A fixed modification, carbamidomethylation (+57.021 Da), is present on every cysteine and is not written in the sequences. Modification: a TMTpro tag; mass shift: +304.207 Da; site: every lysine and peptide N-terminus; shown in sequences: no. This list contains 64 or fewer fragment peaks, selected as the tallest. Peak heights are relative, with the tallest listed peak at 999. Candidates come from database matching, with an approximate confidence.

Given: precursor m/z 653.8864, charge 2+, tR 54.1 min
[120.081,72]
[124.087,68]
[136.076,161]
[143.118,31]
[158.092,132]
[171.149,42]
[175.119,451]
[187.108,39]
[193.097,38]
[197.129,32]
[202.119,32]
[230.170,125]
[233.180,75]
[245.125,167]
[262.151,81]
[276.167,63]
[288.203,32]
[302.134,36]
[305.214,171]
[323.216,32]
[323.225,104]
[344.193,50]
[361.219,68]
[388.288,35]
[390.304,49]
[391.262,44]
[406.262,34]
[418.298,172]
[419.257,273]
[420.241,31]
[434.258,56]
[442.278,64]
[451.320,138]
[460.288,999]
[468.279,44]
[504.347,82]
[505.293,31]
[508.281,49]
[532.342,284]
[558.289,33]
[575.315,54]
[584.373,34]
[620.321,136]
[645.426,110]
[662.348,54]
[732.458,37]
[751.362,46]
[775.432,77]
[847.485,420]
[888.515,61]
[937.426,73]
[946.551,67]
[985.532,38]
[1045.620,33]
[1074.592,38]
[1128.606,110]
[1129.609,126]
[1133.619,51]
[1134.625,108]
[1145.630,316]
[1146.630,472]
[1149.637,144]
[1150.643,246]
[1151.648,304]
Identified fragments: 158.092 = y1-NH3 | 175.119 = y1 | 187.108 = VS internal | 245.125 = y2-NH3 | 262.151 = y2 | 302.134 = SDV internal | 305.214 = intact tag | 344.193 = y3-NH3 | 361.219 = y3 | 391.262 = a1 | 419.257 = b1 | 442.278 = y4-H2O | 460.288 = y4 | 504.347 = a2 | 532.342 = b2 | 558.289 = y5-NH3 | 575.315 = y5 | 645.426 = b3 | 662.348 = y6 | 732.458 = b4 | 775.432 = y7 | 847.485 = b5 | 888.515 = y8 | 946.551 = b6 | 1045.620 = b7
Top hit: NILSDVVSR (99%)
Modified residues: only the fixed ones; Formula: C50[13C]7H100N14[15N]2O18; Calculated monoisotopic mass: 1305.7577 Da; Intensity explained: 51%; Bonds covered: 8 of 8; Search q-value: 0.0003; Protein: Aldehyde oxidase 3 (Aox3, Q5QE80); Location: 317-325; Taxon: Rattus norvegicus; Order not fixed by the main ion series: none

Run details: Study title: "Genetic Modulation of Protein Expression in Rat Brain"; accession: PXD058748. Sample from Rattus norvegicus. Protein cleavage by trypsin. Spectra were acquired by HCD fragmentation; the instrument was Orbitrap Fusion.